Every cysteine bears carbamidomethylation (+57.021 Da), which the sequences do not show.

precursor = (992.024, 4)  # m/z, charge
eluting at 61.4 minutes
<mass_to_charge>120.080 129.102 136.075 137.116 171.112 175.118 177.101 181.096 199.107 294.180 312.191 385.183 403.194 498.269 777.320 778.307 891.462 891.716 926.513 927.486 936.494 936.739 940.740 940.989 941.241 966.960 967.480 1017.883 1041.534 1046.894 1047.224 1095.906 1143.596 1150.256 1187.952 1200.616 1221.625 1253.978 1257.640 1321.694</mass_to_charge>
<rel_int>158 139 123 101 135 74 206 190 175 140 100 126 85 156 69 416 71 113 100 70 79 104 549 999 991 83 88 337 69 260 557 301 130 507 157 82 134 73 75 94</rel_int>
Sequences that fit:
1. GFPTIYFSPANKKLNPKKYEGGRELSDFISYLQR with an M+1 precursor: 0.85
2. something else: 0.15
Formula: C184H279N47O51 | Explained intensity: 77% | Protein: Protein disulfide-isomerase A3 (PDIA3, P30101) | Species: Homo sapiens | Precursor neutral mass: 3964.067 Da (M+1 peak) | Order not fixed by the main ion series: G1-F2, P9-L14, P16-K18, Y19-S26, F28-Q33
What each peak is: 175.118 [y1], 926.513 [y7], 1041.534 [y8], 966.960 [y16^2], 1143.596 [y19^2], 1200.616 [y20^2], 1017.883 [y26^3], 1046.894 [y27^3], 1095.906 [y28^3], 1150.256 [y29^3], 1187.952 [y30^3], 1221.625 [y31^3], 1253.978 [y32^3], 940.740 [y32^4], 403.194 [b4], 385.183 [b4-H2O], 498.269 [b5-H2O], 177.101 [a2], 294.180 [internal PTI-H2O], 312.191 [internal PTI], 120.080 [immonium F], 136.075 [immonium Y], 940.989 [y32^4+i], 941.241 [y32^4+2i], 1047.224 [y27^3+i]

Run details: Species of origin: Homo sapiens. The sample: material: cell lysate; method: SILAC, Q Exactive; silac pair: MCF-10A vs MCF-7. Proteins were digested with trypsin. For these spectra the fragmentation method was HCD.